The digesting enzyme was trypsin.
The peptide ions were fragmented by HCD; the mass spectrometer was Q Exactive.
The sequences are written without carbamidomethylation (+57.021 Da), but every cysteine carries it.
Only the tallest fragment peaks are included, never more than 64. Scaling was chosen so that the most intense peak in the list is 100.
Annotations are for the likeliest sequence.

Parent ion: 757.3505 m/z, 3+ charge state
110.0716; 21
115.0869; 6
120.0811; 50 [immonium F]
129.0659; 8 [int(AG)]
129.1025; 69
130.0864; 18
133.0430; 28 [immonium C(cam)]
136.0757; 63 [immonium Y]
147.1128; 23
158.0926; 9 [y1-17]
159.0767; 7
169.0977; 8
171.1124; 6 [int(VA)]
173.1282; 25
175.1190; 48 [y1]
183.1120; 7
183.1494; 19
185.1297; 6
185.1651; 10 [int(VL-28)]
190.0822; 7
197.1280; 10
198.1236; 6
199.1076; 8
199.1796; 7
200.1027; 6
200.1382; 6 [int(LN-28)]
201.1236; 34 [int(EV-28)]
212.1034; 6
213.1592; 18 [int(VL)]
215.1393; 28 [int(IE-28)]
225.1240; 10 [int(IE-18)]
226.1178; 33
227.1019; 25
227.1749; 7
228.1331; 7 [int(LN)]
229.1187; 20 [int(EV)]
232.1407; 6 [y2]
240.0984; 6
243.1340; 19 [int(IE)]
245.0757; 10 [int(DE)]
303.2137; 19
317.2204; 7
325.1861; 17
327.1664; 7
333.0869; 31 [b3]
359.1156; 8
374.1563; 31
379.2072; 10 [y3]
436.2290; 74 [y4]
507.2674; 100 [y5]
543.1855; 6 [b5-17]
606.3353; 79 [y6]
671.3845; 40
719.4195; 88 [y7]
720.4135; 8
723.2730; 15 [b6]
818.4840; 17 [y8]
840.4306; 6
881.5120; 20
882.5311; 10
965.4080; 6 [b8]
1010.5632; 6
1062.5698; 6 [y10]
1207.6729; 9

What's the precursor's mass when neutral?
Subtract 1.00728 from the m/z and multiply the result by 3: 2269.030 Da.

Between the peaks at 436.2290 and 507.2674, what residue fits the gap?
The residue matching the gap of 71.0384 is alanine (A), residue mass 71.0371.

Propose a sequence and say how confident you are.
DGCLNYIEENDEVLVAGFGR
Est. probability: 0.99